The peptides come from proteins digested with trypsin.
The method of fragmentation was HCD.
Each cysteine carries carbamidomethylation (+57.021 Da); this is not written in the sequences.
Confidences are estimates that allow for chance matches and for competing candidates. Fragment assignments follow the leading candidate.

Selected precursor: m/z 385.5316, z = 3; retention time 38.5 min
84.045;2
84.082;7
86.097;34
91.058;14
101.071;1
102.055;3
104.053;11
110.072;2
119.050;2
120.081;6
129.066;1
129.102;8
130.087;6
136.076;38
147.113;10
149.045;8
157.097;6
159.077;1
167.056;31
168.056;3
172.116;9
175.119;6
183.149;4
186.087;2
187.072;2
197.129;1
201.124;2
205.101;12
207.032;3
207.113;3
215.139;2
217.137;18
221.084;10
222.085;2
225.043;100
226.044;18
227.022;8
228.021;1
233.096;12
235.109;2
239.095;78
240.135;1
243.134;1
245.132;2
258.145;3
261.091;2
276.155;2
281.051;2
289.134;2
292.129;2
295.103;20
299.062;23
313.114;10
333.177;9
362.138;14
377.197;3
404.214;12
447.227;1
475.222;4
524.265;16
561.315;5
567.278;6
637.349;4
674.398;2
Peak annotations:
  147.113 y1
  276.155 y2
  333.177 y3
  404.214 y4
  567.278 y5
  233.096 b2
  362.138 b3
  475.222 b4
  129.102 y1-H2O
  130.087 y1-NH3
  258.145 y2-H2O
  205.101 a2
  447.227 a4
  292.129 internal-YAG
  84.045 imm(E-H2O)
  84.082 imm(K-NH3)
  86.097 imm(L/I)
  102.055 imm(E)
  104.053 imm(M)
  136.076 imm(Y)
Best match: TMELIYAGEK
Confidence: 99%
Modifications: none
Chemical formula: C51H83N11O17S
Calculated monoisotopic mass: 1153.5689 Da
Cleavages seen: 8 of 9
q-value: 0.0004
Neutral mass: 1153.573 Da
Specificity: one end was not made by the enzyme